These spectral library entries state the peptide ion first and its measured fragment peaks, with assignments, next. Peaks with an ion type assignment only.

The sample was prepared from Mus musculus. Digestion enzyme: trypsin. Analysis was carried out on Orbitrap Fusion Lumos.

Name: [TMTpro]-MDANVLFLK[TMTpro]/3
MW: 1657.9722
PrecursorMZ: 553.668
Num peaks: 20
120.081 26 Imm-F
186.089 2 internal AN
233.163 6 internal LF-CO
261.161 3 internal LF
305.216 5 intact tag
408.265 1 a1+
436.255 6 b1+
451.322 39 y1+
551.284 24 b2+
564.406 26 y2+
594.329 2 a3+
622.322 22 b3+
708.368 10 a4+
711.476 17 y3+
719.345 1 b4-NH3+
736.365 100 b4+
807.438 8 a5+
824.563 4 y4+
835.434 28 b5+
948.520 4 b6+
Certainty: 99%

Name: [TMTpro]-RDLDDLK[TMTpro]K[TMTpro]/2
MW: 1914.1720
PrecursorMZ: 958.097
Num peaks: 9
305.215 8 intact tag
451.326 13 y1+
461.315 9 b1+
576.347 13 b2+
804.457 63 b4+
919.482 100 b5+
949.087 13 prec-H2O++
996.710 18 y3+
1111.741 14 y4+
Certainty: 98%